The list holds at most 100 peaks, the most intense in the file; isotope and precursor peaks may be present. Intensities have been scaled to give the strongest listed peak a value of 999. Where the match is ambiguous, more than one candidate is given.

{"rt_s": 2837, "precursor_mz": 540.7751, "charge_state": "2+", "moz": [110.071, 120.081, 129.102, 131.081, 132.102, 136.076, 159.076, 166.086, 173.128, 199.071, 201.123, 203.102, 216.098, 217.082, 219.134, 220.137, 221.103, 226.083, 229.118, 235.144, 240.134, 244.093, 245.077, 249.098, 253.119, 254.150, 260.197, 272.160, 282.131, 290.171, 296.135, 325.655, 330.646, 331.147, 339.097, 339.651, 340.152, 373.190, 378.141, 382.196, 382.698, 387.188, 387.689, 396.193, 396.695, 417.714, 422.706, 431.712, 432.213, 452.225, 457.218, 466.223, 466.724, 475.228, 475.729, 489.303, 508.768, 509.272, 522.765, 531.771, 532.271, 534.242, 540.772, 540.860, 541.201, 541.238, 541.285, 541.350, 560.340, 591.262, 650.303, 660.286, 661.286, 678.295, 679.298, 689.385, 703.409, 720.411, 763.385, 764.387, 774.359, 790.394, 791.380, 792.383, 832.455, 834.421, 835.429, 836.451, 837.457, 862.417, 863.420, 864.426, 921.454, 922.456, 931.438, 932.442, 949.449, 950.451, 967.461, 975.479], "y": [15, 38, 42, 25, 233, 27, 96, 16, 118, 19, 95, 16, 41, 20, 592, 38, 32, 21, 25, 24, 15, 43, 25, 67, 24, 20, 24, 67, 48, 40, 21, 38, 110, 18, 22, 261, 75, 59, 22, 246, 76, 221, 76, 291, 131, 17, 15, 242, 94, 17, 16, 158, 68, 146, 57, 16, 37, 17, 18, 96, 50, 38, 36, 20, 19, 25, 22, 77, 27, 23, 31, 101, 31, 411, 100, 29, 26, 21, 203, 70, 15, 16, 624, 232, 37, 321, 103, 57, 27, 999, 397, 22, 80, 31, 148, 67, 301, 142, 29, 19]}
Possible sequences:
#1 [Gln->pyro-Glu]-QHERGSLASL, 99%
Chemical formula: C45H73N15O16
Precursor error: -0.3 ppm
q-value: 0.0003
Organism: Homo sapiens
Order not fixed by the main ion series: Q1-H2
Peak annotations: 132.102 (y1) | 219.134 (y2) | 290.171 (y3) | 703.409 (y7) | 832.455 (y8) | 249.098 (b2) | 378.141 (b3) | 534.242 (b4) | 591.262 (b5) | 296.135 (b5++) | 678.295 (b6) | 339.651 (b6++) | 791.380 (b7) | 396.193 (b7++) | 862.417 (b8) | 431.712 (b8++) | 949.449 (b9) | 475.228 (b9++) | 201.123 (y2-H2O) | 272.160 (y3-H2O) | 660.286 (b6-H2O) | 330.646 (b6-H2O++) | 774.359 (b7-NH3) | 387.188 (b7-H2O++) | 422.706 (b8-H2O++) | 931.438 (b9-H2O) | 466.223 (b9-H2O++) | 221.103 (a2) | 650.303 (a6) | 763.385 (a7) | 834.421 (a8) | 921.454 (a9) | 531.771 (p-H2O++) | 540.772 (p++) | 131.081 (internal-AS-CO) | 159.076 (internal-AS) | 110.071 (immonium H) | 220.137 (y2 isotope) | 331.147 (b6-H2O++ isotope) | 340.152 (b6++ isotope) | 387.689 (b7-H2O++ isotope) | 396.695 (b7++ isotope) | 432.213 (b8++ isotope) | 466.724 (b9-H2O++ isotope) | 475.729 (b9++ isotope) | 532.271 (p-H2O++ isotope) | 661.286 (b6-H2O isotope) | 679.298 (b6 isotope) | 764.387 (a7 isotope) | 792.383 (b7 isotope) | 835.429 (a8 isotope) | 863.420 (b8 isotope) | 864.426 (b8 2nd isotope) | 922.456 (a9 isotope) | 932.442 (b9-H2O isotope) | 950.451 (b9 isotope)
Probably co-isolated: NEFEATQKL, charge 2, m/z 540.27; its peaks: 244.093 (b2) | 260.197 (y2) | 489.303 (y4) | 560.340 (y5) | 689.385 (y6) | 836.451 (y7)

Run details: The material is from Homo sapiens. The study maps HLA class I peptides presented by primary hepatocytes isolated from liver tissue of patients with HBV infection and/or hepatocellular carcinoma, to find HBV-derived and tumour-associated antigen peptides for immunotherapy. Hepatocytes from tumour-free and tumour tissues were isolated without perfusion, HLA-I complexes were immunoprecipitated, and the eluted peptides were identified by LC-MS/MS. Recorded for this sample: extract: HLA-I bound peptides (immunoprecipitation). Take into account that no protease digestion was applied to these peptides. Measured on Orbitrap Fusion Lumos (HCD).